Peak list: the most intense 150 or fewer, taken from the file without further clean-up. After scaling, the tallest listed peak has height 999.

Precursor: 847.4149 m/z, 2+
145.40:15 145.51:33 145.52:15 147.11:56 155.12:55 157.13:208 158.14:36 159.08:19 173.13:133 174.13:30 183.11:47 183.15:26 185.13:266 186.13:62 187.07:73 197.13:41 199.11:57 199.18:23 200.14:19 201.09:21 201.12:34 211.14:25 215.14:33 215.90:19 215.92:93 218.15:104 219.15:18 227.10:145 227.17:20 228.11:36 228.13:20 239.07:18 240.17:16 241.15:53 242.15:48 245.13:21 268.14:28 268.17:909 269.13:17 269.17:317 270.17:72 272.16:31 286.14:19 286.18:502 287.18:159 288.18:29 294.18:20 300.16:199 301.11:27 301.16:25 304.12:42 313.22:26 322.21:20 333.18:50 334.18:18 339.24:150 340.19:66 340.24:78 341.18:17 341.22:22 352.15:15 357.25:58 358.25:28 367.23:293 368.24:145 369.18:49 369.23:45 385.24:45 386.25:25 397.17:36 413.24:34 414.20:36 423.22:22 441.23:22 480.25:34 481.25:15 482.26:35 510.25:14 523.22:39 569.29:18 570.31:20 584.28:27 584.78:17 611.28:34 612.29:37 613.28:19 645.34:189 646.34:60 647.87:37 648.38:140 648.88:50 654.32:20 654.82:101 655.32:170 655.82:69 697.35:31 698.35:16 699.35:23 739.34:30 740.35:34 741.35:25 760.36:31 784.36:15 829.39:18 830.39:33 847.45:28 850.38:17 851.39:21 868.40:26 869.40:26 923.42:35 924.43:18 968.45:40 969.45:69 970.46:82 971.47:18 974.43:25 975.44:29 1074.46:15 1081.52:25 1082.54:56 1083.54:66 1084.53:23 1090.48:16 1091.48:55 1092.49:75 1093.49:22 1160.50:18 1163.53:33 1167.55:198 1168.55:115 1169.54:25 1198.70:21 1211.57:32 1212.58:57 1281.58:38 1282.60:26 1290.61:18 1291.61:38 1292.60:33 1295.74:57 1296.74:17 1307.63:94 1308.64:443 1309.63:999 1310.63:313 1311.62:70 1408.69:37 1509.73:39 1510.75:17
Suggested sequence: GELLNPFYDPSQWK
How sure: more likely than not
Precursor neutral mass: 1692.815 Da
Ions assigned:
ion	m/z
b3	300.16
y9	1167.55
y5	645.34
y9 isotope	1168.55
b2	187.07
y5 isotope	646.34
y1	147.11
a4	385.24
y10	1281.58
y7	923.42
b4	413.24
y6	760.36
a3	272.16
y9++	584.28
a4 isotope	386.25
b3 isotope	301.16
a2	159.08
y9++ isotope	584.78
b5-NH3	510.25

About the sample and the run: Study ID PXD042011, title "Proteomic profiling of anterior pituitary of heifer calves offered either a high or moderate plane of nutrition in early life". Source organism: Bos taurus. The sample: material: anterior pituitary; time: 21 weeks of age. Protease used: trypsin. Acquisition details: instrument Q Exactive HF, fragmentation HCD.